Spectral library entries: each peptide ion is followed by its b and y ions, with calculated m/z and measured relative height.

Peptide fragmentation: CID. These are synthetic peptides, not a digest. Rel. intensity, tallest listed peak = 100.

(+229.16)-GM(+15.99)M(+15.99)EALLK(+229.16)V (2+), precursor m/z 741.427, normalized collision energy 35
287.192 = 3 = b1 / 434.227 = 5 = b2 / 475.344 = 22 = y2 / 581.262 = 2 = b3 / 588.428 = 14 = y3 / 598.335 = 2 = y8++ /
682.888 = 70 = b8++ / 701.512 = 22 = y4 / 710.305 = 100 = b4 / 772.549 = 23 = y5 / 781.342 = 5 = b5 / 894.426 = 9 = b6 /
901.592 = 8 = y6 / 1007.510 = 12 = b7 / 1048.627 = 4 = y7 / 1195.663 = 4 = y8

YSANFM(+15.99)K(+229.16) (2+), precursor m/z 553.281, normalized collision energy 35
251.103 = 7 = b2 / 322.140 = 2 = b3 / 376.276 = 57 = y1 / 392.715 = 18 = y4++ / 428.233 = 47 = y5++ / 436.183 = 14 = b4 /
471.749 = 12 = y6++ / 523.311 = 100 = y2 / 583.251 = 14 = b5 / 670.380 = 50 = y3 / 730.286 = 8 = b6 / 784.422 = 25 = y4 /
855.460 = 9 = y5 / 942.492 = 1 = y6

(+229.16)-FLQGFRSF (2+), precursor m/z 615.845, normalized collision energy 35
253.118 = 7 = y2 / 377.239 = 38 = b1 / 409.219 = 4 = y3 / 489.790 = 100 = b6++ / 490.323 = 52 = b2 / 533.306 = 33 = b7++ /
556.288 = 6 = y4 / 618.381 = 9 = b3 / 675.403 = 40 = b4 / 741.368 = 31 = y6 / 822.471 = 45 = b5 / 854.452 = 57 = y7

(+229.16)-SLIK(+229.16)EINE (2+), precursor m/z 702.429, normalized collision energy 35
262.103 = 2 = y2 / 317.202 = 12 = b1 / 430.286 = 19 = b2 / 431.248 = 3 = y5++ / 450.818 = 22 = b4++ / 487.790 = 2 = y6++ /
515.339 = 100 = b5++ / 543.370 = 18 = b3 / 544.332 = 4 = y7++ / 571.881 = 93 = b6++ / 628.903 = 63 = b7++ / 861.488 = 28 = y5 /
900.628 = 4 = b4 / 974.572 = 17 = y6 / 1029.671 = 5 = b5 / 1087.656 = 13 = y7 / 1142.755 = 4 = b6

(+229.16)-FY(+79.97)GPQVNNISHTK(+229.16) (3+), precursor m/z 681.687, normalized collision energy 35
307.695 = 12 = y3++ / 351.211 = 17 = y4++ / 376.276 = 46 = y1 / 377.239 = 15 = b1 / 407.753 = 8 = y5++ / 464.774 = 8 = y6++ /
477.323 = 65 = y2 / 521.796 = 18 = y7++ / 571.330 = 24 = y8++ / 614.382 = 46 = y3 / 620.268 = 16 = b2 / 635.359 = 6 = y9++ /
677.290 = 4 = b3 / 683.886 = 3 = y10++ / 701.414 = 100 = y4 / 712.396 = 5 = y11++ / 783.869 = 13 = b11++ / 814.498 = 16 = y5 /
833.911 = 5 = y12++ / 834.393 = 19 = b12++ / 902.401 = 51 = b5 / 928.541 = 8 = y6 / 1001.469 = 38 = b6 / 1042.584 = 8 = y7 /
1115.512 = 14 = b7 / 1141.653 = 2 = y8 / 1229.555 = 10 = b8 / 1342.639 = 8 = b9

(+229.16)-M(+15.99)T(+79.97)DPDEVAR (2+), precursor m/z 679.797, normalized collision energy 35
246.156 = 2 = y2 / 345.224 = 10 = y3 / 377.206 = 4 = b1 / 474.267 = 46 = y4 / 558.220 = 15 = b2 / 589.294 = 6 = y5 /
673.247 = 18 = b3 / 686.347 = 100 = y6 / 770.299 = 1 = b4 / 801.374 = 65 = y7 / 885.326 = 18 = b5 / 1014.369 = 6 = b6 /
1113.437 = 2 = b7 / 1184.474 = 4 = b8

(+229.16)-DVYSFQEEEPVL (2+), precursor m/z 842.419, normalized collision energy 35
328.223 = 27 = y3 / 345.197 = 14 = b1 / 444.266 = 4 = b2 / 457.266 = 4 = y4 / 586.308 = 5 = y5 / 607.329 = 7 = b3 /
694.361 = 7 = b4 / 715.351 = 6 = y6 / 969.488 = 17 = b6 / 990.478 = 3 = y8 / 1077.510 = 5 = y9 / 1098.531 = 10 = b7 /
1227.573 = 14 = b8 / 1240.573 = 2 = y10 / 1339.642 = 6 = y11 / 1356.616 = 100 = b9 / 1453.668 = 1 = b10

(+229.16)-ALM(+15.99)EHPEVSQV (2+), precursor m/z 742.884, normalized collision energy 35
333.177 = 2 = y3 / 414.291 = 10 = b2 / 432.245 = 4 = y4 / 527.265 = 63 = b7++ / 561.288 = 4 = y5 / 576.800 = 100 = b8++ /
620.316 = 25 = b9++ / 658.341 = 65 = y6 / 684.345 = 65 = b10++ / 690.369 = 10 = b4 / 795.400 = 4 = y7 / 827.428 = 85 = b5 /
1053.524 = 8 = b7 / 1152.592 = 6 = b8 / 1239.624 = 4 = b9

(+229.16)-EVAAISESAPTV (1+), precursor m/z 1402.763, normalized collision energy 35
458.281 = 11 = b2 / 529.318 = 27 = b3 / 600.355 = 59 = b4 / 713.440 = 82 = b5 / 800.472 = 27 = b6 / 929.514 = 61 = b7 /
1016.546 = 84 = b8 / 1087.583 = 100 = b9 / 1184.636 = 5 = b10 / 1285.684 = 14 = b11

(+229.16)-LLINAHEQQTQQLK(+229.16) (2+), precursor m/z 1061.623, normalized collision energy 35
343.254 = 32 = b1 / 376.276 = 79 = y1 / 456.338 = 53 = b2 / 489.360 = 21 = y2 / 510.806 = 5 = b7++ / 569.422 = 47 = b3 /
574.835 = 53 = b8++ / 616.346 = 11 = y8++ / 617.418 = 79 = y3 / 638.864 = 11 = b9++ / 683.465 = 58 = b4 / 684.875 = 37 = y9++ /
689.388 = 26 = b10++ / 720.394 = 11 = y10++ / 754.502 = 74 = b5 / 817.447 = 100 = b12++ / 833.957 = 16 = y12++ / 846.525 = 26 = y5 /
873.989 = 16 = b13++ / 890.499 = 32 = y13++ / 891.561 = 42 = b6 / 974.583 = 53 = y6 / 1020.604 = 79 = b7 / 1102.642 = 74 = y7 /
1148.662 = 37 = b8 / 1231.684 = 63 = y8 / 1276.721 = 32 = b9 / 1368.743 = 79 = y9 / 1377.769 = 5 = b10 / 1439.780 = 32 = y10 /
1505.827 = 11 = b11 / 1553.823 = 42 = y11 / 1633.886 = 16 = b12 / 1666.907 = 21 = y12 / 1746.970 = 63 = b13 / 1779.991 = 16 = y13

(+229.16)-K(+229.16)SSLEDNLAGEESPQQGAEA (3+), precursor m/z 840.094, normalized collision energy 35
347.156 = 1 = y4 / 437.792 = 2 = b4++ / 475.215 = 3 = y5 / 502.313 = 3 = b5++ / 559.827 = 5 = b6++ / 587.428 = 3 = b1 /
603.273 = 1 = y6 / 616.848 = 5 = b7++ / 673.390 = 23 = b8++ / 674.460 = 3 = b2 / 700.326 = 25 = y7 / 708.909 = 51 = b9++ /
737.419 = 10 = b10++ / 761.492 = 17 = b3 / 787.358 = 26 = y8 / 801.941 = 39 = b11++ / 866.462 = 100 = b12++ / 909.978 = 93 = b13++ /
916.401 = 8 = y9 / 958.504 = 2 = b14++ / 1003.619 = 1 = b5 / 1022.534 = 32 = b15++ / 1045.443 = 2 = y10 / 1086.563 = 34 = b16++ /
1102.465 = 11 = y11 / 1115.074 = 5 = b17++ / 1118.646 = 2 = b6 / 1150.592 = 53 = b18++ / 1173.502 = 4 = y12 / 1286.586 = 1 = y13

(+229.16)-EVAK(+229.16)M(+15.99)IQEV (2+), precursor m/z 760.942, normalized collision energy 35
359.213 = 28 = b1 / 375.187 = 3 = y3 / 443.792 = 25 = b4++ / 458.281 = 21 = b2 / 488.271 = 1 = y4 / 517.309 = 23 = b5++ /
529.318 = 17 = b3 / 573.852 = 25 = b6++ / 581.839 = 2 = y8++ / 635.307 = 2 = y5 / 637.881 = 100 = b7++ / 702.402 = 95 = b8++ /
886.576 = 13 = b4 / 992.565 = 9 = y6 / 1033.612 = 5 = b5 / 1063.602 = 14 = y7 / 1146.696 = 9 = b6 / 1162.670 = 14 = y8 /
1274.754 = 2 = b7